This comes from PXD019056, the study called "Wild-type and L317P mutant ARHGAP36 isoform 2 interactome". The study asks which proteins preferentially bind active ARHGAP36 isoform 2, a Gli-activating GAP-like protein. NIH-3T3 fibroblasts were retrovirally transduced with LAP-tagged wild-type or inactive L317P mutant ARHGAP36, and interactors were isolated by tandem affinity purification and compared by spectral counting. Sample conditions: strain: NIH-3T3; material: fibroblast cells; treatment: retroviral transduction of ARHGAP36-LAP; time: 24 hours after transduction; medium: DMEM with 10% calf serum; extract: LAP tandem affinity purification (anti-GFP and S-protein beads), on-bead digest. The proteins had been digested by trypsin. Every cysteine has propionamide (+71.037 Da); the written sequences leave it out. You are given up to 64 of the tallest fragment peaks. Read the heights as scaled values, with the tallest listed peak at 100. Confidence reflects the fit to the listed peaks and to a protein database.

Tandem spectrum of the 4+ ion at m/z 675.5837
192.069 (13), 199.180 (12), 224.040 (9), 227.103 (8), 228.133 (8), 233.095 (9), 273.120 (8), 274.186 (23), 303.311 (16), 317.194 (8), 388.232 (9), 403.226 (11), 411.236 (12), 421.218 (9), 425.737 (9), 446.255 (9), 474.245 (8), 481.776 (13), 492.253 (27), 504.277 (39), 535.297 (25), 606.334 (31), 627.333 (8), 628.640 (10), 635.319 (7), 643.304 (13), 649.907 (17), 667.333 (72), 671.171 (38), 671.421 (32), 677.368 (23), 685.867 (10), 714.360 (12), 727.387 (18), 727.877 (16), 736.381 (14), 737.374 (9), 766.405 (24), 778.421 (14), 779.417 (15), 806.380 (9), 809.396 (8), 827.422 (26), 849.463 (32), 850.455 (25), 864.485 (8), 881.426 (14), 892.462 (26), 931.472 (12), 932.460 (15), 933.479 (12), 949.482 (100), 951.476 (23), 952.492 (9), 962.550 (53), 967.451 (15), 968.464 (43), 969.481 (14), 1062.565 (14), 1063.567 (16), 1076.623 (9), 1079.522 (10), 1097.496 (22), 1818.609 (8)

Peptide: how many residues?
Peptide length = 23 residues.

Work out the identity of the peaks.
274.186  y2+
403.226  y3+
504.277  y4+
667.333  y5+
766.405  y6+
881.426  y7+
968.464  y8+
1097.496  y9+
643.304  b5+
827.422  b7+
685.867  b12++
736.381  b13++
967.451  b17++
809.396  b21+++
727.387  b13-H2O++
727.877  b13-NH3++

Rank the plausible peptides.
ERDIEALKSSLQTMESDVYTEVR, probability 0.99

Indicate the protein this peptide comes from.
Cytoskeleton-associated protein 4 (Ckap4, Q8BMK4), residues 284 to 306.